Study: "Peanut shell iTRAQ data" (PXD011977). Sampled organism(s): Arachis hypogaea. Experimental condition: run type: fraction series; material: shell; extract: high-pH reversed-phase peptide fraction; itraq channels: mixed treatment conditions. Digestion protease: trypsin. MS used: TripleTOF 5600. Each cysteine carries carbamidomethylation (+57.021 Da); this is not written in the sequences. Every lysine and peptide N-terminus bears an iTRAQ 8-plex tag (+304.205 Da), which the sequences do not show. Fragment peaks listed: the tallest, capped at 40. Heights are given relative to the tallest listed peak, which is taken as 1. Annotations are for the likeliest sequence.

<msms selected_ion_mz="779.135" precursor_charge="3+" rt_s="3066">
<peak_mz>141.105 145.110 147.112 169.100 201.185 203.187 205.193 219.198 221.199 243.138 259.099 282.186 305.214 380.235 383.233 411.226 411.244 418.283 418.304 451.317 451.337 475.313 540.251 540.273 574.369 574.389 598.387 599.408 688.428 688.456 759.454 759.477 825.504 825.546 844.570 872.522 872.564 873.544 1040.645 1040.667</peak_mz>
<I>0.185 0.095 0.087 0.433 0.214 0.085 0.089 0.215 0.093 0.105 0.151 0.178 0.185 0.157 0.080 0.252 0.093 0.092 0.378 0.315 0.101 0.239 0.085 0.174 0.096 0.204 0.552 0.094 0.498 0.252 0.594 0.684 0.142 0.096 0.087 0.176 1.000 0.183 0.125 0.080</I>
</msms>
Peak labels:
* 451.317 = y1 +K
* 598.387 = y2 +F
* 825.504 = y4 +NI
* 418.304 = b1 +I
* 475.313 = b2 +G
* 574.389 = b3 +V
* 688.428 = b4 +N
* 759.477 = b5 +A
* 872.564 = b6 +I
* 1040.645 = b8 +PA
* 411.226 = internal PAIE
* 305.214 = intact tag
Likeliest peptide: IGVNAIPAIEEVNIFK
Confidence: 99%
Molecular formula: C94[13C]14H179N25[15N]2O29
Intensity explained: 51%
Observed mass: 2334.383 Da